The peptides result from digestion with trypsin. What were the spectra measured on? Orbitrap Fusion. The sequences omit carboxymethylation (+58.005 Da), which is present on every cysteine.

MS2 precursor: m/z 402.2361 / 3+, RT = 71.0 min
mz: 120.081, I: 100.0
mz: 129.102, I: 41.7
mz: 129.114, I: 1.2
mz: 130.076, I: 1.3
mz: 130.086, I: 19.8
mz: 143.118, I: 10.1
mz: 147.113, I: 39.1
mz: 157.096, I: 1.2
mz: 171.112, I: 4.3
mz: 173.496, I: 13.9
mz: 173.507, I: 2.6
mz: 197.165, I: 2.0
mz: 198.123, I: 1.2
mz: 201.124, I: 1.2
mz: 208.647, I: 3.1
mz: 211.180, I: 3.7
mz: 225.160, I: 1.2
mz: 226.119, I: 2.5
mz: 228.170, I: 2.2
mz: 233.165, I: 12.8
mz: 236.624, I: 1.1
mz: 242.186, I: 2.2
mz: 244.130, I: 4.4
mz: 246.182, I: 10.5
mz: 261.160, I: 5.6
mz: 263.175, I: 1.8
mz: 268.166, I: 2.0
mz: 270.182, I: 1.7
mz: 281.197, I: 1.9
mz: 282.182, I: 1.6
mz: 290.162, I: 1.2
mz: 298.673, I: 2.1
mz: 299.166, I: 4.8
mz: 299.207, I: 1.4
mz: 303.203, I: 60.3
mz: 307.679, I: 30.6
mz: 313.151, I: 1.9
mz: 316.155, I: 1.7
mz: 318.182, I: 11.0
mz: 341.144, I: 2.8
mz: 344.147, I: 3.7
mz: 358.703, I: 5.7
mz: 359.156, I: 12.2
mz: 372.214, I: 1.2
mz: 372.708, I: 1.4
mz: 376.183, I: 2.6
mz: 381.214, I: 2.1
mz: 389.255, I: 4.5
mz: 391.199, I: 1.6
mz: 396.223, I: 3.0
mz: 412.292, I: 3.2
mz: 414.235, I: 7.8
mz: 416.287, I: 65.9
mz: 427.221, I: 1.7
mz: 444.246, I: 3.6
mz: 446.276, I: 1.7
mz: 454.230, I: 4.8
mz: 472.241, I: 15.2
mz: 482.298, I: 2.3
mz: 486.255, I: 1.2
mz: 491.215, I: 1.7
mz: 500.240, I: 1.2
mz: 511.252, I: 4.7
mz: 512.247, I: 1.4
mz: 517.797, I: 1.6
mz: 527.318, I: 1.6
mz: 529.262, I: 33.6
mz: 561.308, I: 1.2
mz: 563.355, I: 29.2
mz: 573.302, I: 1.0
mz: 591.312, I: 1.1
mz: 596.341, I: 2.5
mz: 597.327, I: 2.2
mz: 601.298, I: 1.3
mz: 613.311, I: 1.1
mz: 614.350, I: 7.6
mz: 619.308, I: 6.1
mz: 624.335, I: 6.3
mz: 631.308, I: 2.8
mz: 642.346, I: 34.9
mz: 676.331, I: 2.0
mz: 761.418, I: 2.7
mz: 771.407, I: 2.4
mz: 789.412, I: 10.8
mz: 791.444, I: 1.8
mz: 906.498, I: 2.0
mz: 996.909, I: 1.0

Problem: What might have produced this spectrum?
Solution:
#1 GLKDDLFLGVK (confident, 99%)

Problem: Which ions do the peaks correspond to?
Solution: 120.081 is imm. F, 129.102 is y1-H2O, 130.086 is y1-NH3, 143.118 is a2, 147.113 is y1, 157.096 is internal GV, 171.112 is b2, 208.647 is y4(2+), 228.170 is y2-H2O, 233.165 is internal LF-CO, 242.186 is internal LK, 244.130 is internal KD, 246.182 is y2, 261.160 is internal LF, 270.182 is internal LGV, 281.197 is b3-H2O, 282.182 is y5(2+), 299.207 is b3, 303.203 is y3, 318.182 is internal FLG, 344.147 is internal DDL, 359.156 is internal KDD, 396.223 is b4-H2O, 414.235 is b4, 416.287 is y4, 472.241 is internal LKDD, 491.215 is internal DDLF, 511.252 is b5-H2O, 517.797 is y9(2+), 529.262 is b5, 563.355 is y5, 614.350 is a6, 624.335 is b6-H2O, 642.346 is b6, 761.418 is a7, 771.407 is b7-H2O, 789.412 is b7, 906.498 is y8

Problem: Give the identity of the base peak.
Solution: The peak at m/z 120.081 is the ion imm. F, which here means the immonium ion of phenylalanine.

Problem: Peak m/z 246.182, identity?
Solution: The peak at m/z 246.182 belongs to y2, i.e. the last 2 residues (VK), charge 1+.

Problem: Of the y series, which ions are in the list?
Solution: y1, y2, y3, y4, y5, y8 and y9.